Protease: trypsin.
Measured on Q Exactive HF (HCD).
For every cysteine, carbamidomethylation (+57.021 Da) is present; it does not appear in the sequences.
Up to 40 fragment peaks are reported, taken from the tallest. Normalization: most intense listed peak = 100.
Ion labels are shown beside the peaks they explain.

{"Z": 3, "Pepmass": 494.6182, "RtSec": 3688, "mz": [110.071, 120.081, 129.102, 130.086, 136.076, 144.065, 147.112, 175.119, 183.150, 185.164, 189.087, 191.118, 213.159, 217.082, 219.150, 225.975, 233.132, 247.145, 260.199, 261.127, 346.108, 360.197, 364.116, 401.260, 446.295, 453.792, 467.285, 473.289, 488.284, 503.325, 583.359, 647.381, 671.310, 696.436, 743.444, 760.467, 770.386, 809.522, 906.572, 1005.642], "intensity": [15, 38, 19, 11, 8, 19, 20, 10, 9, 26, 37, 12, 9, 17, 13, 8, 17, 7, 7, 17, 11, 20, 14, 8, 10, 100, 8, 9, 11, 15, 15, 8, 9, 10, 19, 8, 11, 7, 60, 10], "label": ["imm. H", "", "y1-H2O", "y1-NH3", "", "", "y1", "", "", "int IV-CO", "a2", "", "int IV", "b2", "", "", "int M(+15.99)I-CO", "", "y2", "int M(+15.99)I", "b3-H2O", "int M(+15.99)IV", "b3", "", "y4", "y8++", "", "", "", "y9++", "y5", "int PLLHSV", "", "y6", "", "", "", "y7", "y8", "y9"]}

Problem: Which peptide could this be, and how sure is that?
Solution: DTM(+15.99)IVPLLHSVLK (99%)

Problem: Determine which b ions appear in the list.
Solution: b2 and b3.

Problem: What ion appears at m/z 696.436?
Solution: Identity of m/z 696.436: y6 - the last 6 residues (LHSVLK), charge 1+.

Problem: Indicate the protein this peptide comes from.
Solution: Cytochrome P450 2G1-like (LOC118299715, A0A8D3BF65), residues 422 to 434; the same sequence is also encoded elsewhere (other genes: 2).